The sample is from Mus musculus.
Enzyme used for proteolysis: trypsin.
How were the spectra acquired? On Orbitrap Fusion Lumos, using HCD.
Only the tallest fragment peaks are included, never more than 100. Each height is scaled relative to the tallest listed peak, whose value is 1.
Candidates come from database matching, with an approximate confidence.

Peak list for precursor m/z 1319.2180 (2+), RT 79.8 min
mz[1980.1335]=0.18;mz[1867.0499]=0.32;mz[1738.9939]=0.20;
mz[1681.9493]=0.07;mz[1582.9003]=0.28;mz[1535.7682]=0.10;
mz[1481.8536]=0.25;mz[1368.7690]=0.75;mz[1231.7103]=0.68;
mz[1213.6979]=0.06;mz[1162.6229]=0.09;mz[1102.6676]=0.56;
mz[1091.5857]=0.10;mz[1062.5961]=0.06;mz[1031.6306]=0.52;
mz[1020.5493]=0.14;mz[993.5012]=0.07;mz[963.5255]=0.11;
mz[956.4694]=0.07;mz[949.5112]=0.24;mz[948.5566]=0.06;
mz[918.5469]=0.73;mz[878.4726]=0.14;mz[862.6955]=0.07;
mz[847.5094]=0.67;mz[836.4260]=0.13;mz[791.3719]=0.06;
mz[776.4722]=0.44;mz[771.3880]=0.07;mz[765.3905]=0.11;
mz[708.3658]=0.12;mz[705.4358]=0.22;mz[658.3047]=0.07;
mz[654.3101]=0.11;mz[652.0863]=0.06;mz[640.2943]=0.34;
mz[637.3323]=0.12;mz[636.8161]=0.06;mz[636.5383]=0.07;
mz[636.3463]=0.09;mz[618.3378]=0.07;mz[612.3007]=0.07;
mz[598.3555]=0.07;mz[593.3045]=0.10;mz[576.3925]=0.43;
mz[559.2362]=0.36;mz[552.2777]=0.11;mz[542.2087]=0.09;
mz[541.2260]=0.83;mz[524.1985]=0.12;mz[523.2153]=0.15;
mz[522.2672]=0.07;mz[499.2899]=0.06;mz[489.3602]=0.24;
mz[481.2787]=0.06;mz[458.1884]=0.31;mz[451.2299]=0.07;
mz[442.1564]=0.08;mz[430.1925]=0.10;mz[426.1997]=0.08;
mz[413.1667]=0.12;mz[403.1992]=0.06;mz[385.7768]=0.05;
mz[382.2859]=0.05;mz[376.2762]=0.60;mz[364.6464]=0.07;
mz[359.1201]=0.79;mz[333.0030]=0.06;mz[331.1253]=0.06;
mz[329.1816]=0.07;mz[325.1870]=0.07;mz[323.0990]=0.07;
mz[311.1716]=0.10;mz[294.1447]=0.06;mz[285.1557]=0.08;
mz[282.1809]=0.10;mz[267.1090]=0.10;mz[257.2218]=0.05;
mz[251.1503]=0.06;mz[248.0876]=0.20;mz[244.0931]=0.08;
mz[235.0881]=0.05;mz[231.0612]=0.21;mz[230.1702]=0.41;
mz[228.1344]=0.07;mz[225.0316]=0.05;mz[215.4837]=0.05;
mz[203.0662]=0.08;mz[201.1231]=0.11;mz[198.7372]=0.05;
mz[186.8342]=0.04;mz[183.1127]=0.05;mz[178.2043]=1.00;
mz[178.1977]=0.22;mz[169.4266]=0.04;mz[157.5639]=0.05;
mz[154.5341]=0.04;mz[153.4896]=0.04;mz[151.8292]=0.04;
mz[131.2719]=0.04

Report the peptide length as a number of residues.
The peptide is 24 residues long.

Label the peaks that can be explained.
376.2762 -> y1 +K[TMT6plex], 489.3602 -> y2 +L, 576.3925 -> y3 +S, 705.4358 -> y4 +E, 776.4722 -> y5 +A, 847.5094 -> y6 +A, 918.5469 -> y7 +A, 1031.6306 -> y8 +L, 1102.6676 -> y9 +A, 1231.7103 -> y10 +E, 1368.7690 -> y11 +H, 1481.8536 -> y12 +L, 1582.9003 -> y13 +T, 1738.9939 -> y15 +GV, 1867.0499 -> y17 +GA, 1980.1335 -> y18 +I, 231.0612 -> b2 +DD, 359.1201 -> b3 +Q, 458.1884 -> b4 +V, 559.2362 -> b5 +T, 658.3047 -> b6 +V, 771.3880 -> b7 +I, 956.4694 -> b10 +GAG, 1535.7682 -> b15, 1213.6979 -> y10-H2O, 541.2260 -> b5-H2O, 542.2087 -> b5-NH3, 640.2943 -> b6-H2O, 203.0662 -> a2, 331.1253 -> a3, 430.1925 -> a4, 183.1127 -> int VT-H2O, 201.1231 -> int VT, 228.1344 -> int QV, 244.0931 -> int DQ, 251.1503 -> int LH, 267.1090 -> int HE, 285.1557 -> int GAGV, 311.1716 -> int QVT-H2O, 329.1816 -> int QVT, 451.2299 -> int LHEA, 230.1702 -> whole tag

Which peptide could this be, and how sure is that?
* DDQVTVIGAGVTLHEALAAAESLK[TMT6plex] - near certain, 99%